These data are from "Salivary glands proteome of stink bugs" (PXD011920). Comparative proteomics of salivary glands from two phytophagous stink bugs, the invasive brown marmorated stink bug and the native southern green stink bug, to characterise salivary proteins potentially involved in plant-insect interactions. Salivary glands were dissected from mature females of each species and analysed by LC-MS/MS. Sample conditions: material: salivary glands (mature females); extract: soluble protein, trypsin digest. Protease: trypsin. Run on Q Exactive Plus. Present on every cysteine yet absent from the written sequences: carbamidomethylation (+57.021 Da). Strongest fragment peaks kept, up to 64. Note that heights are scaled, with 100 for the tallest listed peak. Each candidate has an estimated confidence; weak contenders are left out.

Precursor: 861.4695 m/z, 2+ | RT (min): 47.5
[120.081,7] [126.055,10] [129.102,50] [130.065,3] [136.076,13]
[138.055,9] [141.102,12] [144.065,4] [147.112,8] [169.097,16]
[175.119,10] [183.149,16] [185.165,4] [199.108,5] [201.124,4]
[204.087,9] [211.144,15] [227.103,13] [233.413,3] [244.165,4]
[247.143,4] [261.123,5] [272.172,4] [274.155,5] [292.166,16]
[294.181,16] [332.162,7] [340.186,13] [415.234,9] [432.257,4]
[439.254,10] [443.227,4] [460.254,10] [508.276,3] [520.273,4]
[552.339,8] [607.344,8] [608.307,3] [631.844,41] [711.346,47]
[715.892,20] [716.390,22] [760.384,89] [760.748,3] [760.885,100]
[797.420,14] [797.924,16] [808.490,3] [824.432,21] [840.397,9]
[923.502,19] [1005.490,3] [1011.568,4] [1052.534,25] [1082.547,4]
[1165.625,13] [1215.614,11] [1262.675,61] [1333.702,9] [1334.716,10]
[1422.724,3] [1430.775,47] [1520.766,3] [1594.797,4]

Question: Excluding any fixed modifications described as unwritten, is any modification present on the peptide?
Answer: None to report.

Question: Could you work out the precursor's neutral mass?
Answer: In daltons, 1720.924, from (m/z − 1.00728) × 2.

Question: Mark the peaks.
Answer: 175.119 y1, 711.346 y5, 824.432 y6, 923.502 y7, 1052.534 y8, 1165.625 y9, 1262.675 y10, 631.844 y10++, 1333.702 y11, 1430.775 y12, 715.892 y12++, 797.420 y13++, 292.166 b2, 460.254 b4, 274.155 b2-H2O, 443.227 b4-NH3, 432.257 a4, 141.102 internal PA-CO, 169.097 internal PA, 183.149 internal PL-CO, 211.144 internal PL, 261.123 internal YP, 332.162 internal YPA, 340.186 internal PLE, 439.254 internal PLEV, 508.276 internal PAPLE, 552.339 internal PLEVL, 607.344 internal PAPLEV, 120.081 imm. F, 136.076 imm. Y, 716.390 y12++ iso1, 797.924 y13++ iso1, 1334.716 y11 iso1

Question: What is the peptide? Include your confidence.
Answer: KYPAPLEVLPYFER
Est. probability: 99%